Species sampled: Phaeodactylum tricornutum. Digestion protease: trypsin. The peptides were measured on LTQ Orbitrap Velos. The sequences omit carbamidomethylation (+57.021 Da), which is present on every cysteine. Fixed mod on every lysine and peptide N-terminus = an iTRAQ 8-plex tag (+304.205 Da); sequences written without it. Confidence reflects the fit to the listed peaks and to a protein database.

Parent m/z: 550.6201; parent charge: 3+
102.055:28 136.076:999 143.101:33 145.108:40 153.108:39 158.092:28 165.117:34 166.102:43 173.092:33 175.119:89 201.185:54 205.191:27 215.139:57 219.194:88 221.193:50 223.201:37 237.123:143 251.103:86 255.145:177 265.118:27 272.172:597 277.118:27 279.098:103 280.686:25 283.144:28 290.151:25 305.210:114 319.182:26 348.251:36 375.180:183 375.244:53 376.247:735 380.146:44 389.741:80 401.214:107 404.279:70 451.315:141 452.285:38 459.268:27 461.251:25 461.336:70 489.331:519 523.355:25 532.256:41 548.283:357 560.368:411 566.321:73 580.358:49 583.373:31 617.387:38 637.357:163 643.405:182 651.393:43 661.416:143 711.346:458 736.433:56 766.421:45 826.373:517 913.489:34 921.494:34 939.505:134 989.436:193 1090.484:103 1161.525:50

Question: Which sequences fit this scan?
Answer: AIATYDYFEPR
P(correct): 0.99

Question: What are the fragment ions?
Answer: 102.055: E immonium, 136.076: Y immonium, 158.092: y1-17, 173.092: internal AT, 175.119: y1, 237.123: internal TY-28, 251.103: internal YD-28, 255.145: y2-17, 265.118: internal TY, 272.172: y2, 277.118: internal FE, 279.098: internal YD, 305.210: intact tag, 348.251: a1, 376.247: b1, 380.146: internal TYD, 401.214: y3, 461.336: a2, 489.331: b2, 548.283: y4, 560.368: b3, 643.405: b4-18, 661.416: b4, 711.346: y5, 826.373: y6, 921.494: b6-18, 939.505: b6, 989.436: y7, 1090.484: y8, 1161.525: y9